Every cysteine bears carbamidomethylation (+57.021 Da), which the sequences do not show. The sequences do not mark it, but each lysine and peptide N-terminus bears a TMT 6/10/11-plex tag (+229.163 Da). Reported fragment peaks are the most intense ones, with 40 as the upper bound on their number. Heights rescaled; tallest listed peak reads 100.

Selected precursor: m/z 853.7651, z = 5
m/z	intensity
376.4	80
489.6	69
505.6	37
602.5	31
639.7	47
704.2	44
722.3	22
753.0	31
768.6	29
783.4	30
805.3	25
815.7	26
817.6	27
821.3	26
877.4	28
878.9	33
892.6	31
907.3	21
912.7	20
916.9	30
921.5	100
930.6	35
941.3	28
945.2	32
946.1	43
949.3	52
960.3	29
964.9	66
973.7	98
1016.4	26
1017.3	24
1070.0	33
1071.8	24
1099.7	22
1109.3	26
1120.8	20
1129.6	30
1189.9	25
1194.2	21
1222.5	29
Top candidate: M(+15.99)ESEGGADDS(+79.97)AEEGDLLDDDDNEDRGDDQLELIK
Confidence: 45%
Other contenders: M(+15.99)ES(+79.97)EGGADDSAEEGDLLDDDDNEDRGDDQLELIK [15%]; anything else [40%]
Positional isomers that this scan does not fully resolve.
Ion assignments for the leading candidate:
ion	m/z
y1+	376.4
y2+	489.6
y3+	602.5
y14++	945.2
y18+++	783.4
y22+++	921.5
b4+	722.3
b7+	907.3
b13++	817.6
b17++	1016.4
b13-H3PO4++	768.6

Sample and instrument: The sample originates from Homo sapiens. The sample: strain: HEK293T; material: cells; extract: phosphopeptide enrichment (Fe-NTA); fraction: 3. Proteolysis was carried out with trypsin. Fragment spectra were generated by CID and measured on Orbitrap Fusion Lumos. MS2 resolution: low (0.5 m/z tolerance).